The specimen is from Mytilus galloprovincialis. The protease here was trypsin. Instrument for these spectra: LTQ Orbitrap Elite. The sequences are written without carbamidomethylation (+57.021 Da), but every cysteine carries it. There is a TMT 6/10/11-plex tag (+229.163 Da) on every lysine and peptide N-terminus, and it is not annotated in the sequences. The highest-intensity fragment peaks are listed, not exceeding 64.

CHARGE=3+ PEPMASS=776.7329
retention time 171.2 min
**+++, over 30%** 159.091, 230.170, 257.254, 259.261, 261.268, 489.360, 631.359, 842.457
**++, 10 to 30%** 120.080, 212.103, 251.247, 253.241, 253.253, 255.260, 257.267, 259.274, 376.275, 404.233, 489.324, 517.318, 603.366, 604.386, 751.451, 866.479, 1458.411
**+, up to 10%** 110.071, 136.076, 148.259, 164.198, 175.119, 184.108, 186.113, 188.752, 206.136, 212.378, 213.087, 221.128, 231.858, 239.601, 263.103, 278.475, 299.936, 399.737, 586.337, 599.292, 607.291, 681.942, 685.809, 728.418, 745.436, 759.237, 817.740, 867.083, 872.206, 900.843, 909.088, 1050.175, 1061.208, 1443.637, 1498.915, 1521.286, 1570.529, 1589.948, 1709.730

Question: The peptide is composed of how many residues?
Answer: 16 residues in total.

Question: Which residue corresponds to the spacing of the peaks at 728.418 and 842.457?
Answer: The step is 114.039; asparagine (N) has residue mass 114.043 and matches it.

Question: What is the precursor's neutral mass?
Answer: Applying (m/z − 1.00728) × 3 yields 2327.177 Da.

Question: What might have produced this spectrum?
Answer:
1. SSLNPNWGETFDFDLK (99%)

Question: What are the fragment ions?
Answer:
120.08: immonium F
159.09: immonium W
184.11: int(NP-CO)
212.10: int(NP)
230.17: intact tag
263.10: int(FD)
376.28: y1
404.23: b2
489.32: a3
489.36: y2
517.32: b3
603.37: a4
604.39: y3
631.36: b4
728.42: b5
751.45: y4
842.46: b6
866.48: y5

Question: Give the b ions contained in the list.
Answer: b2, b3, b4, b5 and b6.